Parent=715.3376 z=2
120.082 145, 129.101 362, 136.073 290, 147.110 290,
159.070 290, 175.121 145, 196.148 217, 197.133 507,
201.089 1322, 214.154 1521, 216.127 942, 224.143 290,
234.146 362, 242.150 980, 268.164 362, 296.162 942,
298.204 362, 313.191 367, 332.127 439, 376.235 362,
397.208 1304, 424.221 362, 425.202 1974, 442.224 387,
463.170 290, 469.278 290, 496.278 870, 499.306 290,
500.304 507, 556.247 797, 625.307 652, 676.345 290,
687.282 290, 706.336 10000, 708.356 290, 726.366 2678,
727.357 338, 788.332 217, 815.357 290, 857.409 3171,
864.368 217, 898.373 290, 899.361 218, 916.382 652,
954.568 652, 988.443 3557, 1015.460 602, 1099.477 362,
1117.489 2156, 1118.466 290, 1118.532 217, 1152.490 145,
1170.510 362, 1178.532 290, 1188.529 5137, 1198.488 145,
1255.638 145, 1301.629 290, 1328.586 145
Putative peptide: QLAEMMTEVYSK
P(correct): 99%
Modifications: none; Molecular formula: C61H100N14O21S2; Precursor error: -1.6 ppm; Share of listed intensity explained: 82%; Cleavages seen: 11 of 11; Measured neutral mass: 1428.661 Da; Order taken from the database: none
Peak identities:
706.34: parent-H2O++
1188.53: y10
988.44: y8
857.41: y7
726.37: y6
1117.49: y9
425.20: b4-NH3
214.15: a2
397.21: y3
242.15: b2
296.16: b3-NH3
496.28: y4
556.25: b5-NH3
625.31: y5
916.38: b8-H2O
1015.46: b9-H2O
332.13: internal AEM
442.22: b4
313.19: b3
129.10: y1-H2O
234.15: y2
424.22: b4-H2O
1099.48: y9-H2O
1170.51: y10-H2O
1301.63: y11
136.07: imm. Y
147.11: y1
224.14: b2-H2O
463.17: internal AEMM
687.28: b6-NH3
708.36: y6-H2O
1178.53: b10-H2O
788.33: b7-NH3

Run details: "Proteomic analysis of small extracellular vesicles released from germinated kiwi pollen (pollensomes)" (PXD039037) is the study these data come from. Sample from Actinidia chinensis. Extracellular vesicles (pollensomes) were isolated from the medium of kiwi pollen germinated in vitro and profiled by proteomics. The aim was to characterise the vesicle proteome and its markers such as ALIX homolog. Protein digestion was performed with trypsin. What were the spectra measured on? TripleTOF 6600.